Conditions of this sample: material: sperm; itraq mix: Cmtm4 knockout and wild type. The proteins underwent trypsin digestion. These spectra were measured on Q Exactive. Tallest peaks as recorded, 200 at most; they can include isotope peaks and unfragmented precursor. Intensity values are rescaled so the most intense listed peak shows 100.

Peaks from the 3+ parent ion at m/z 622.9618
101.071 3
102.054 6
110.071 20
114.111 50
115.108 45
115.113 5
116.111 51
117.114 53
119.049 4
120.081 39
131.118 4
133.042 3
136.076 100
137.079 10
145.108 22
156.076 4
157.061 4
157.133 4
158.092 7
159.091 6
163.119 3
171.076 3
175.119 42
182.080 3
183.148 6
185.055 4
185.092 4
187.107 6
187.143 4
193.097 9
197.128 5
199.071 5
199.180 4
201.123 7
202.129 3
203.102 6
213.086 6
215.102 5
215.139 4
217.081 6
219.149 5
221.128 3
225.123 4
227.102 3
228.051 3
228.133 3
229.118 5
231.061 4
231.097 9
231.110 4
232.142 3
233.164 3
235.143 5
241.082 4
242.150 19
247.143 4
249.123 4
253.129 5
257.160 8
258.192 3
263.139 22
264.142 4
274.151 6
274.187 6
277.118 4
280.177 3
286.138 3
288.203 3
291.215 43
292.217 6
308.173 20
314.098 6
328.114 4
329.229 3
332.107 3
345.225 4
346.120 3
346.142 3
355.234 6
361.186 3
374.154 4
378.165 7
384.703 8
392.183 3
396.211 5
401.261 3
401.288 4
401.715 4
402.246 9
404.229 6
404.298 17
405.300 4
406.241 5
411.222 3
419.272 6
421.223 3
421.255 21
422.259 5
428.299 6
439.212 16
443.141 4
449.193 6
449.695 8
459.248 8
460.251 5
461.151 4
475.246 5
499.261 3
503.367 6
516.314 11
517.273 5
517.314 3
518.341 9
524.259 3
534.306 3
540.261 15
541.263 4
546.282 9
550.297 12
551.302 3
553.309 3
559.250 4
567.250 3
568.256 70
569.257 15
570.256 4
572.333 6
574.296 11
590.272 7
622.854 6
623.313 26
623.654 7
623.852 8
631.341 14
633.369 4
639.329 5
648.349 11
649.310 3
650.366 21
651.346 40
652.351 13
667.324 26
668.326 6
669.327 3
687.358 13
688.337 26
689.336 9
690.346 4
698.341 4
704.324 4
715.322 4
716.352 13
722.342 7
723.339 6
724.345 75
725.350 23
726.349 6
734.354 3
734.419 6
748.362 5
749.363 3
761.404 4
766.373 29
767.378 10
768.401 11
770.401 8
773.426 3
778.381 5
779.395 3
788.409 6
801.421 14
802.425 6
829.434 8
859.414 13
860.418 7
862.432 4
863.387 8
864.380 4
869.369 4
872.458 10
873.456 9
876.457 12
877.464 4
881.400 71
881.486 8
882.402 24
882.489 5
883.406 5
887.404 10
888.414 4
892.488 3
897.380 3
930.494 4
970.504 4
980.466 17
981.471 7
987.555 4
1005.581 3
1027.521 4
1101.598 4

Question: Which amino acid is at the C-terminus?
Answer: It is arginine (R).

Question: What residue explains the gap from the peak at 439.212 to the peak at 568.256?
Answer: The spacing comes out at 129.044. That corresponds to glutamate (E), residue mass 129.043.

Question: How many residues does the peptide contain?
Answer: Length: 14 residues.

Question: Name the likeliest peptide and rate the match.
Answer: [iTRAQ4plex]-YMEVGYVDDTEFVR (99%)

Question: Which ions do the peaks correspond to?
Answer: y1 175.119, y2 274.187, y3 421.255, y4 550.297, y5 651.346, y6 766.373, y7 881.400, y8 980.466, b1 308.173, b2 439.212, b3 568.256, b4 667.324, b5 724.345, b6 887.404, y1-NH3 158.092, y2-NH3 257.160, y3-NH3 404.229, y6-H2O 748.362, y7-H2O 863.387, y7-NH3 864.380, b4-H2O 649.310, a1 280.177, a2 411.222, a3 540.261, a4 639.329, a6 859.414, internal VD-CO 187.107, internal DT-H2O 199.071, internal EV-CO 201.123, internal TE-CO 203.102, internal TE-H2O 213.086, internal VD 215.102, internal DT 217.081, internal FV-CO 219.149, internal EV 229.118, internal DD 231.061, internal TE 231.097, internal YV-CO 235.143, internal FV 247.143, internal EF-CO 249.123, internal YV 263.139, internal EF 277.118, internal EVG 286.138, internal DDT-H2O 314.098, internal DDT 332.107, internal YVD 378.165, internal DDTE 461.151, imm. E 102.054, imm. F 120.081, imm. Y 136.076, cleaved tag 145.108, reporter ion 114.111, reporter ion 115.108, reporter ion 115.113, reporter ion 116.111, reporter ion 117.114, imm. Y isotope 137.079, internal YV isotope 264.142, y3 isotope 422.259, a3 isotope 541.263, y4 isotope 551.302, b3 isotope 569.257, b3 2nd isotope 570.256, y5 isotope 652.351, b4 isotope 668.326, b4 2nd isotope 669.327, b5 isotope 725.350, b5 2nd isotope 726.349, y6-H2O isotope 749.363, y6 isotope 767.378, a6 isotope 860.418, y7 isotope 882.402, y7 2nd isotope 883.406, b6 isotope 888.414, y8 isotope 981.471